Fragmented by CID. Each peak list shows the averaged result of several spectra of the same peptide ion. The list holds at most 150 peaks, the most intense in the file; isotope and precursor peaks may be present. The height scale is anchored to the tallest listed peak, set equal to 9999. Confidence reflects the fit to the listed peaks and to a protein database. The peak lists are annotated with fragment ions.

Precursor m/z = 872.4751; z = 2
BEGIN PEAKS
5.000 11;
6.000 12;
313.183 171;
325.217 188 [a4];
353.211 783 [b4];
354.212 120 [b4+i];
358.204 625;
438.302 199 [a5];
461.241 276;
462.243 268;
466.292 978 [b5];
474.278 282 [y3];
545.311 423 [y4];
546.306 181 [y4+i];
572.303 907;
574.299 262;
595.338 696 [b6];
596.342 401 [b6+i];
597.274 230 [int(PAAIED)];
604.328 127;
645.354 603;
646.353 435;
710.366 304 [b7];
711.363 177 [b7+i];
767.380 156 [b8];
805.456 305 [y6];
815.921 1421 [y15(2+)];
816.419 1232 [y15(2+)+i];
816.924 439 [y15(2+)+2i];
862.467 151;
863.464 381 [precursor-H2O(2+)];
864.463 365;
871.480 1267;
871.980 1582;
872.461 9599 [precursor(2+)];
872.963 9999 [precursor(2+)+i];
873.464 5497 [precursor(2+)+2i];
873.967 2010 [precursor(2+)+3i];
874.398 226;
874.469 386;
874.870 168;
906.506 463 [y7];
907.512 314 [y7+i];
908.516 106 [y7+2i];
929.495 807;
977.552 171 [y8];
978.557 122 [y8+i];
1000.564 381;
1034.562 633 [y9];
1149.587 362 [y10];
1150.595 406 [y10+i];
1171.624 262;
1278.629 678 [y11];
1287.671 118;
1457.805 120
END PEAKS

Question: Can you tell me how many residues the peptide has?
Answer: Peptide length = 16 residues.

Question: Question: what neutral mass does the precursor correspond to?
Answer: With 1.00728 as the proton mass, (m/z − 1.00728) × 2 = 1742.936 Da.

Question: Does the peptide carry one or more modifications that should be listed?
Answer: No, none.

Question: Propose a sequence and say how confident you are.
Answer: LPAAIEDGATFLAWLR
ID confidence: 0.99
Alternatives: none

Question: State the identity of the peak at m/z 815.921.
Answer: The identity of the m/z 815.921 peak is y15(2+): the last 15 residues (PAAIEDGATFLAWLR), charge 2+.

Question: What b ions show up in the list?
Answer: b4, b5, b6, b7 and b8.

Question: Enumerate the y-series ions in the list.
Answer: y3, y4, y6, y7, y8, y9, y10, y11 and y15.